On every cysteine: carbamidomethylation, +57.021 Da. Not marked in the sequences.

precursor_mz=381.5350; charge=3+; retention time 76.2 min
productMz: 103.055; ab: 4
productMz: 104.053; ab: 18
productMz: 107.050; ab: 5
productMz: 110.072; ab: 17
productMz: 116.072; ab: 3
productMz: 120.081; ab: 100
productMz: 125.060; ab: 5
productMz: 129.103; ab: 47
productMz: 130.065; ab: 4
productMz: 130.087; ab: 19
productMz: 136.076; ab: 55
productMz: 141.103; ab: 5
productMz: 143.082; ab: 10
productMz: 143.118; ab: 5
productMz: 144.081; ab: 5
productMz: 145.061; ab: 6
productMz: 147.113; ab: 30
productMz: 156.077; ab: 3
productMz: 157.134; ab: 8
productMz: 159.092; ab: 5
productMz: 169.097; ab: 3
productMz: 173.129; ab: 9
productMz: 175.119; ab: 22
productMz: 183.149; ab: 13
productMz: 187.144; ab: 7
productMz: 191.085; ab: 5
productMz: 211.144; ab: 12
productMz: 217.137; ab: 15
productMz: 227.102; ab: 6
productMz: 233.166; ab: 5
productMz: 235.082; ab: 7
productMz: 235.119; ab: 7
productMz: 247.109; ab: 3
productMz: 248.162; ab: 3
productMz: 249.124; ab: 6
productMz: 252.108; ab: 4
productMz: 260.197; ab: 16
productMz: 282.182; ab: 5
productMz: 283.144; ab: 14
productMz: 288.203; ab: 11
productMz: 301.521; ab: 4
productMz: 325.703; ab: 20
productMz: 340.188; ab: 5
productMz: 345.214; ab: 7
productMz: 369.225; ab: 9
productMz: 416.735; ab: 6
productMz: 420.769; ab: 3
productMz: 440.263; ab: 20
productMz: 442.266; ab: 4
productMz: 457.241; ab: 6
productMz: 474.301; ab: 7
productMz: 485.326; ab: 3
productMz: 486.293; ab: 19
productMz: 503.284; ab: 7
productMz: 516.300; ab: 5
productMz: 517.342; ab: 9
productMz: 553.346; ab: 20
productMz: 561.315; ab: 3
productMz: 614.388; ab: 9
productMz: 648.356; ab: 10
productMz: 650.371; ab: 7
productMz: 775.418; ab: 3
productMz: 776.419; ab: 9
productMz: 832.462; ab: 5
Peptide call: FYSMKPEIK
Confidence: 0.99
Also possible: none found
Modified residues: none | Error: -0.9 ppm | Backbone bonds with an ion: 5 of 8 | Taxon: Gallus gallus | Measured neutral mass: 1141.583 Da | Order not fixed by the main ion series: F1-Y2, S3-M4, P6-E7
What each peak is:
120.081 immonium F
136.076 immonium Y
129.103 y1-H2O
147.113 y1
486.293 y4
130.087 y1-NH3
104.053 immonium M
260.197 y2
283.144 a2
614.388 y5
227.102 PE internal
416.735 y7^2
832.462 y7
340.188 PEI internal

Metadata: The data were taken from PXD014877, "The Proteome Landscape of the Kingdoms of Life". The sample: organism: Gallus gallus; fraction: high-pH fraction 7. Proteins were proteolysed with trypsin. Instrument: Q Exactive, HCD.